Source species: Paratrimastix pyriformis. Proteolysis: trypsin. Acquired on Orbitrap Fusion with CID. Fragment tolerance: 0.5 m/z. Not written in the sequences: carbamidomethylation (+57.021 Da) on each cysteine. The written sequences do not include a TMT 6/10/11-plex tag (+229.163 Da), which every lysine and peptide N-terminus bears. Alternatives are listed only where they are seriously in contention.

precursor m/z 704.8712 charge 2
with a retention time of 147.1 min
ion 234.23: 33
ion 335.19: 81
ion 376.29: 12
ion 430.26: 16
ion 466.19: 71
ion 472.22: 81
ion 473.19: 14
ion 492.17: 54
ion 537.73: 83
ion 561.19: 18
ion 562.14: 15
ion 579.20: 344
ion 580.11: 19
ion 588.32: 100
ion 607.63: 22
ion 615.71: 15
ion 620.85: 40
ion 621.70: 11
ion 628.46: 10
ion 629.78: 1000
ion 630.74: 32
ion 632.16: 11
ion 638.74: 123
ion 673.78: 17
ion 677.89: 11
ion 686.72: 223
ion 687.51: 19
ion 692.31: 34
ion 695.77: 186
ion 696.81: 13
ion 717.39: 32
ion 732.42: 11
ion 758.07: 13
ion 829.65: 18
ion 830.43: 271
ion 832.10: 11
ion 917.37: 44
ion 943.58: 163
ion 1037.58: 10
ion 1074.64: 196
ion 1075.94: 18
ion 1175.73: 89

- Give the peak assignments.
  y2+ +TN at 234.23 | y3+ +T at 335.19 | y4+ +M at 466.19 | y5+ +L at 579.20 | y6+ +I at 692.31 | y9+ +PGA at 917.37 | b2+ +DF at 492.17 | b5+ +PGA at 717.39 | b6+ +I at 830.43 | b7+ +L at 943.58 | b8+ +M at 1074.64 | b9+ +T at 1175.73 | p-H2O++ at 695.77 | y5+ isotope at 580.11

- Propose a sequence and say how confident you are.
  {"DFPGAILMTTN": "near certain"}

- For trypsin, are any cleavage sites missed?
  There are none.